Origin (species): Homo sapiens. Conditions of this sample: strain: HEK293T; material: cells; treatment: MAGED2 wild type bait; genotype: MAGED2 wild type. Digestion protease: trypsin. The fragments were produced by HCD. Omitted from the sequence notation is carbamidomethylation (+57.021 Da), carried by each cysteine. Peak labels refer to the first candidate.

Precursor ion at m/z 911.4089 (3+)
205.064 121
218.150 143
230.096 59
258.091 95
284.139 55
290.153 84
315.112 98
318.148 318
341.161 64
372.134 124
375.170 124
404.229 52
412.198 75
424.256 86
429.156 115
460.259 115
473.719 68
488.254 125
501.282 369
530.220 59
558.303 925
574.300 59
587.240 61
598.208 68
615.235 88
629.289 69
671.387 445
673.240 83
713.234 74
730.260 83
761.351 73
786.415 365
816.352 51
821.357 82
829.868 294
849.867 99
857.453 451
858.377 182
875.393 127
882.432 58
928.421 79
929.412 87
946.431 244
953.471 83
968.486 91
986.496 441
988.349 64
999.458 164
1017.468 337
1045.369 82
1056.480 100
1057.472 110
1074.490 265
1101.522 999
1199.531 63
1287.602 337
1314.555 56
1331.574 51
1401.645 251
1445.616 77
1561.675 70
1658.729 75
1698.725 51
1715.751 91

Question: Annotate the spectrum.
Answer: 218.15 [y2+ +AK], 404.23 [y3+ +W], 501.28 [y4+ +P], 558.30 [y5+ +G], 671.39 [y6+ +I], 786.42 [y7+ +D], 857.45 [y8+ +A], 986.50 [y9+ +E], 1101.52 [y10+ +D], 1287.60 [y11+ +W], 1401.65 [y12+ +N], 1561.68 [y13+ +C], 1658.73 [y14+ +P], 829.87 [y14++], 1715.75 [y15+ +G], 858.38 [y15++], 929.41 [y17++ +AA], 205.06 [b2+ +M(+15.99)G], 318.15 [b3+ +I], 375.17 [b4+ +G], 488.25 [b5+ +L], 761.35 [b8+ +GSE], 875.39 [b9+ +N], 946.43 [b10+ +A], 1017.47 [b11+ +A], 1074.49 [b12+ +G], 1331.57 [b14+ +PC], 1445.62 [b15+ +N], 968.49 [y9-H2O+], 821.36 [y14-NH3++], 1698.73 [y15-NH3+], 849.87 [y15-NH3++], 1199.53 [y23-NH3++], 424.26 [b5-CH4SO+], 882.43 [b10-CH4SO+], 928.42 [b10-H2O+], 953.47 [b11-CH4SO+], 999.46 [b11-H2O+], 1056.48 [b12-H2O+], 1057.47 [b12-NH3+], 1314.56 [b14-NH3+], 290.15 [a3+], 460.26 [a5+], 230.10 [int(PC-CO)], 258.09 [int(PC)], 284.14 [int(PW)], 315.11 [int(GPC)], 341.16 [int(GPW)], 372.13 [int(PCN)], 412.20 [int(GPWA)], 429.16 [int(GPCN)], 673.24 [int(PCNWD)]

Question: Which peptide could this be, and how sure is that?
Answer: M(+15.99)GIGLGSENAAGPCNWDEADIGPWAK
Reliability: very strong

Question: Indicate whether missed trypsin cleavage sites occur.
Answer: No.

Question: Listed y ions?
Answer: y2, y3, y4, y5, y6, y7, y8, y9, y10, y11, y12, y13, y14, y15 and y17.